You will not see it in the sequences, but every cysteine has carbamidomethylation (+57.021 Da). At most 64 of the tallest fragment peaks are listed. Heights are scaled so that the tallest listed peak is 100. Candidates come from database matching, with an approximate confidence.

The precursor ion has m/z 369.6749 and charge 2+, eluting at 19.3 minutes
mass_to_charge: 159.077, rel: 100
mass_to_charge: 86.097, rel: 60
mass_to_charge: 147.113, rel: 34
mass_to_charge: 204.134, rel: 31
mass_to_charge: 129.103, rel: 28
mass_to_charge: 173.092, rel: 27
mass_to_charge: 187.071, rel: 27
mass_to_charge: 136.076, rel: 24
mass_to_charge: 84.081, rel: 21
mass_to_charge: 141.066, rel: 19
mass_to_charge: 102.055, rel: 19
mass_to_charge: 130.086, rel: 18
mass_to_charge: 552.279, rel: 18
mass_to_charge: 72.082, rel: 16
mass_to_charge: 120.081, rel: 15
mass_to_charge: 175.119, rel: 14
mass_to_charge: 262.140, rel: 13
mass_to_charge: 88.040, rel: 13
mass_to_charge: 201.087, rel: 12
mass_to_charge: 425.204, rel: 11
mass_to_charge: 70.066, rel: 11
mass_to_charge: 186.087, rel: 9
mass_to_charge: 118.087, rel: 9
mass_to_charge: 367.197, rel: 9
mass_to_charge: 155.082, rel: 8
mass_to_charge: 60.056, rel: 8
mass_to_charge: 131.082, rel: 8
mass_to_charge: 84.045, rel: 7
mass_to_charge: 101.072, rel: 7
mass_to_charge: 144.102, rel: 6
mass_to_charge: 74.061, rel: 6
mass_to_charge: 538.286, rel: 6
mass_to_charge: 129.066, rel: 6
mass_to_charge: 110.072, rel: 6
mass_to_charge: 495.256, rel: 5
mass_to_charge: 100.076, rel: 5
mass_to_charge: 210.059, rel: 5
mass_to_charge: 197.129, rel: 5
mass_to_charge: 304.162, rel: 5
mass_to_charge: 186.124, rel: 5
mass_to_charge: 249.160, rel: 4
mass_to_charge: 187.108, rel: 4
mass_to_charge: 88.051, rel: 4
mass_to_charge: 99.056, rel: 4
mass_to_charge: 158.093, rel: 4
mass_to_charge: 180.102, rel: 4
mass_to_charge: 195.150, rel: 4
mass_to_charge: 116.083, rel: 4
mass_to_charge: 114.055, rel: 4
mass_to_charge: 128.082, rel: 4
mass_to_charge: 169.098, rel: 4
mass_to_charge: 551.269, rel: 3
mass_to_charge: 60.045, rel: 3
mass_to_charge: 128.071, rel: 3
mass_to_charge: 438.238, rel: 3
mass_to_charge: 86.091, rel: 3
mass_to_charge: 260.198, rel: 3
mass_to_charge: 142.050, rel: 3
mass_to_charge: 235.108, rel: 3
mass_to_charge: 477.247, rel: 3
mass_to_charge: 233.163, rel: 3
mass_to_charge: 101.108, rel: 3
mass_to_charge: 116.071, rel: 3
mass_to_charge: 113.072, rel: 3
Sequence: DAGGFSGK
Posterior probability: 0.98
Other candidates: none
Modifications: none | Precursor error: +1.1 ppm | Matched intensity: 46% | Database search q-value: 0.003 | Protein: Protocadherin beta-8 (PCDHB8, Q9UN66) | Organism: Homo sapiens | Observed mass: 737.335 Da
Peak annotations: 159.077 (a2) | 147.113 (y1) | 204.134 (y2) | 129.103 (y1-H2O) | 187.071 (b2) | 84.081 (immonium K-NH3) | 130.086 (y1-NH3) | 552.279 (y6) | 120.081 (immonium F) | 88.040 (a1) | 186.087 (internal AGG) | 495.256 (y5) | 186.124 (y2-H2O) | 187.108 (y2-NH3) | 60.045 (immonium S) | 438.238 (y4) | 477.247 (y5-H2O) | 101.108 (immonium K)

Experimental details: The study's record names Caenorhabditis elegans and Homo sapiens. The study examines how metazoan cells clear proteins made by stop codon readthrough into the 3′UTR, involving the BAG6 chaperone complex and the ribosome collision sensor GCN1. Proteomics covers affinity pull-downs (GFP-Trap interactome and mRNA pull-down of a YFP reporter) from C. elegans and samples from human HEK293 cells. Peptides were generated by digestion with trypsin. Tandem mass spectra were obtained on Q Exactive HF by means of HCD fragmentation.